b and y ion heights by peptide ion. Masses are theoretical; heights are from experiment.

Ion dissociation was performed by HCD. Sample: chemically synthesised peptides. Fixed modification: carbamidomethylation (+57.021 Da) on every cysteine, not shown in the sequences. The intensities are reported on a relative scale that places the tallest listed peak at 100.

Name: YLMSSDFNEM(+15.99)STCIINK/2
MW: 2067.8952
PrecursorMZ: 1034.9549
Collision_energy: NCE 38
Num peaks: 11
147.113 21 y_1
261.156 81 y_2
277.155 100 b_2
374.240 41 y_3
487.324 17 y_4
495.227 3 b_4
647.354 17 y_5
748.402 13 y_6
835.434 25 y_7
982.470 3 y_8
1225.555 7 y_10

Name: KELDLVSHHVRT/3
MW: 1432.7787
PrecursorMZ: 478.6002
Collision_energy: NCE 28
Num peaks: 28
120.066 4 y_1
256.651 28 y_4^2
258.145 4 b_2
276.167 9 y_2
325.180 23 y_5^2
368.696 25 y_6^2
371.229 4 b_3
375.235 25 y_3
393.224 2 b_7^2
418.230 9 y_7^2
461.753 5 b_8^2
474.772 37 y_8^2
486.256 11 b_4
512.294 54 y_4
530.283 5 b_9^2
532.286 28 y_9^2
579.817 6 b_10^2
588.828 87 y_10^2
599.340 13 b_5
649.353 17 y_5
653.349 100 y_11^2
698.408 5 b_6
736.385 37 y_6
785.440 7 b_7
835.453 9 y_7
922.499 6 b_8
948.537 3 y_8
1063.564 4 y_9

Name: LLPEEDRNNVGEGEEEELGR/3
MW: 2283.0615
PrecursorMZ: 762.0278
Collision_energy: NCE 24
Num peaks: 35
175.119 1 y_1
227.175 23 b_2
232.140 3 y_2
324.228 1 b_3
345.224 3 y_3
366.680 1 y_6^2
431.201 1 y_7^2
453.271 1 b_4
459.712 1 y_8^2
474.267 3 y_4
524.233 1 y_9^2
541.267 2 b_9^2
552.744 3 y_10^2
582.313 1 b_5
590.801 2 b_10^2
602.278 1 y_11^2
603.310 5 y_5
619.312 1 b_11^2
683.833 1 b_12^2
732.352 7 y_6
794.372 3 y_14^2
841.387 1 b_15^2
851.885 4 y_15^2
861.395 2 y_7
916.406 8 y_16^2
918.416 10 y_8
970.429 1 b_17^2
980.928 7 y_17^2
1029.454 100 y_18^2
1047.459 2 y_9
1081.527 1 b_9
1085.996 1 y_19^2
1104.480 14 y_10
1180.596 1 b_10
1203.549 1 y_11

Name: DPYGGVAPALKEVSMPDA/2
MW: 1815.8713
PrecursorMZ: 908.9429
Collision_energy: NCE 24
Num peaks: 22
213.087 10 b_2
302.135 100 y_3
376.150 4 b_3
433.172 17 b_4
433.175 17 y_4
490.193 7 b_5
520.207 5 y_5
589.262 25 b_6
660.299 43 b_7
692.859 5 b_14^2
692.861 5 y_14^2
758.379 14 b_15^2
802.903 3 y_16^2
806.906 6 b_16^2
828.389 3 b_9
941.473 7 b_10
1157.587 27 y_11
1228.624 15 y_12
1297.679 7 b_13
1384.711 6 b_14
1384.714 6 y_14
1515.751 9 b_15